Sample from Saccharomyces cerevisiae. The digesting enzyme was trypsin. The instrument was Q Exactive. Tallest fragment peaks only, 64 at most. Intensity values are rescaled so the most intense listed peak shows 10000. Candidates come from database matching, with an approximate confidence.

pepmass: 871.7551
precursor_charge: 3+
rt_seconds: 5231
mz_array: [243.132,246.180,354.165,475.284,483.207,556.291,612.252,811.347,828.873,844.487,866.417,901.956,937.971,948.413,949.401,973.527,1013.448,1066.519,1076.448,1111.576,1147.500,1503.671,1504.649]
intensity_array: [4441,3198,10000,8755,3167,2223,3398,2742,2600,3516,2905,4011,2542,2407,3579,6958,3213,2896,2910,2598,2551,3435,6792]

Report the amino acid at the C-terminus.
It is lysine (K).

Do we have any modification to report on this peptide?
Yes, modified as follows: cyclisation to pyroglutamate on the N-terminus.

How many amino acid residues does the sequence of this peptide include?
It has 22 residues.

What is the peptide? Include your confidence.
(pyro)-QELEEQAHQAQLDHEQQITQVK, high

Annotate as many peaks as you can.
b3 at 354.165, y4 at 475.284, y8 at 973.527, int(EL) at 243.132, y15++ at 901.956, b16++ at 949.401, y7 at 844.487, b13 at 1503.671, b5 at 612.252, b17++ at 1013.448, y2 at 246.180, b4 at 483.207, b9 at 1076.448, b7 at 811.347, b10 at 1147.500, b8 at 948.413

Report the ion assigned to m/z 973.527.
m/z 973.527 is due to y8, that is, the last 8 residues (EQQITQVK), charge 1+.

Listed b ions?
b3, b4, b5, b7, b8, b9, b10, b13, b16 and b17.

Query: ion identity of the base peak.
The ion observed at m/z 354.165 is b3. It represents the first 3 residues (QEL), charge 1+.